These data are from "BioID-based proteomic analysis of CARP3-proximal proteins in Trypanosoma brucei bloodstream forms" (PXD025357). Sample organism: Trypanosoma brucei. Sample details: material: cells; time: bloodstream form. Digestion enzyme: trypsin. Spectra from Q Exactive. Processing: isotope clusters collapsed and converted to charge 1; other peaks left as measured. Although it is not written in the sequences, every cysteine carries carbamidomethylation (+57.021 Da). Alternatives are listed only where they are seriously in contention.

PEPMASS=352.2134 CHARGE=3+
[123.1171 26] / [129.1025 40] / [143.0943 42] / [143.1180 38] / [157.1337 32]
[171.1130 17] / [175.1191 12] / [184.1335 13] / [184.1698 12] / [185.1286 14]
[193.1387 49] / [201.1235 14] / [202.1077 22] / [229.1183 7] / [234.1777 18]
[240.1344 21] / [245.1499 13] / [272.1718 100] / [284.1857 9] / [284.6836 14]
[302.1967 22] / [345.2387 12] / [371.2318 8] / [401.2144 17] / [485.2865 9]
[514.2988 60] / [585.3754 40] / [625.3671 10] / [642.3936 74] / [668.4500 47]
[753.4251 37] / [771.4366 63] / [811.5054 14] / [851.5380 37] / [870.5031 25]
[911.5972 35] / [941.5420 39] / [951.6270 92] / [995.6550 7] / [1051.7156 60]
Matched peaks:
ion	m/z
a2	157.13
y1	175.12
b2	185.13
y2	272.17
internal EKL	371.23
y3	401.21
y4	514.30
y5-NH3	625.37
y5	642.39
y6-H2O	753.43
y6	771.44
y7	870.50
y8	941.54
Proposed peptide: LAVEKLEPR
How sure: 99%
Alternatives: none close
Modified residues: none; Formula: C47H83N13O14; Calculated monoisotopic mass: 1053.6182 Da; Precursor mass error: +0.1 ppm; Cleavages seen: 8 of 8; Measured neutral mass: 1053.618 Da; Residues the ladder does not order: none